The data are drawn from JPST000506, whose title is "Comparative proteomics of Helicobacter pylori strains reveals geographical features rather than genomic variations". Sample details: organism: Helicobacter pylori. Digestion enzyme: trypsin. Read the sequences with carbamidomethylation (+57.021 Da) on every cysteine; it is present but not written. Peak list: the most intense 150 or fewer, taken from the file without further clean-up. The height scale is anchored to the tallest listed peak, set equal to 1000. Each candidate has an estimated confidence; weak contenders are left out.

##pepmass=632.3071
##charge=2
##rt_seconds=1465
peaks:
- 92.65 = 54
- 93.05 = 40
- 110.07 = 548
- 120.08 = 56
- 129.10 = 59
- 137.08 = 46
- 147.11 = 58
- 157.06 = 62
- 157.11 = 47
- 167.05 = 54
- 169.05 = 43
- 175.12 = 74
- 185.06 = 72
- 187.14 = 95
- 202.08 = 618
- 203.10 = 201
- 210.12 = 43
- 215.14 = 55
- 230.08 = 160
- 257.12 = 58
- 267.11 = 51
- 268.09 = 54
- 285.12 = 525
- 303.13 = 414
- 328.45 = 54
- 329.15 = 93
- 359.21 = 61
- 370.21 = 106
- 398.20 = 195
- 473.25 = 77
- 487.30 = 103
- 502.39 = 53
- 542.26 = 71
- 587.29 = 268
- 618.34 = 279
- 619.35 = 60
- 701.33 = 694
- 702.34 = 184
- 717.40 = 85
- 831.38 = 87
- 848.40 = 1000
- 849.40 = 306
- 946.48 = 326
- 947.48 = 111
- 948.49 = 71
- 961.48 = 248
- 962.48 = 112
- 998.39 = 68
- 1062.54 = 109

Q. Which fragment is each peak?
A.
mz,ion
848.40,y(7)
701.33,y(6)
202.08,b(2)
285.12,b(3)-H2O
303.13,b(3)
849.40,y(7) isotope
587.29,y(5)
961.48,y(8)
203.10,y(2)
398.20,b(4)-H2O
702.34,y(6) isotope
962.48,y(8) isotope
1062.54,y(9)
187.14,internal TL-CO
831.38,y(7)-NH3
473.25,y(4)
185.06,b(2)-NH3
359.21,y(3)
120.08,imm F
215.14,internal TL

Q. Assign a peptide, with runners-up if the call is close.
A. SNTLFNNNRPS (confidence 99%)